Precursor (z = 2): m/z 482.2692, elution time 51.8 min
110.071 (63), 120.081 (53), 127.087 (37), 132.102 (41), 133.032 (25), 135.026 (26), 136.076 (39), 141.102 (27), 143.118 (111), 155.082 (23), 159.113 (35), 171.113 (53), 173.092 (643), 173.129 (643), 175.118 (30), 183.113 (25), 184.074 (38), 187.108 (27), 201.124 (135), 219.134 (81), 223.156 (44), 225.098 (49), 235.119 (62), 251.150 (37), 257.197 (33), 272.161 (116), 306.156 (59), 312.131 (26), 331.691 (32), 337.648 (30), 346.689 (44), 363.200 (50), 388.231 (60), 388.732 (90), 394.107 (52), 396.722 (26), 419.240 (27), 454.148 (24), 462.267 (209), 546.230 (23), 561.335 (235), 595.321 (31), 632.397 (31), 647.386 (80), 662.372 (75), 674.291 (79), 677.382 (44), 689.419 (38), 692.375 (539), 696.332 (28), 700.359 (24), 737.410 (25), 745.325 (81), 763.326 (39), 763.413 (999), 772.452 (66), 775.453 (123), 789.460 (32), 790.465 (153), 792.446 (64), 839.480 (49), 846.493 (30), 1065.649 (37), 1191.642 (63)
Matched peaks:
- y7, 763.41
- a2, 173.13
- y6, 692.38
- y5, 561.34
- y4, 462.27
- b2, 201.12
- b3, 272.16
- y3, 363.20
- y6²⁺, 346.69
- y1, 175.12
- b2-H2O, 183.11
Peptide: SIAMVVTSR (secure)
Chemical formula: C40H74N12O13S
Monoisotopic mass: 962.5219 Da
Intensity explained: 49%
Source protein: Gametogenetin-binding protein 2 (GGNBP2, Q9H3C7)
Protein positions: 69-77
Organism: Homo sapiens
Residues the ladder does not order: S1-I2, T7-S8

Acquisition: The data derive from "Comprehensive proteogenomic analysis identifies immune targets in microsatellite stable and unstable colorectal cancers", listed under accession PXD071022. The sample was sourced from Homo sapiens. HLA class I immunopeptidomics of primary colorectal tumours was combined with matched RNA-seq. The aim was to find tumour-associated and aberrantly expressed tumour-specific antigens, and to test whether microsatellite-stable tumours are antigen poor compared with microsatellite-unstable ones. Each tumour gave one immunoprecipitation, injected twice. Sample conditions: material: primary tumor tissue (colon); clinical group: colorectal adenocarcinoma; extract: HLA class I peptides (W6/32 immunoprecipitation). The workflow contained no protease digestion step. Instrument | Orbitrap Ascend.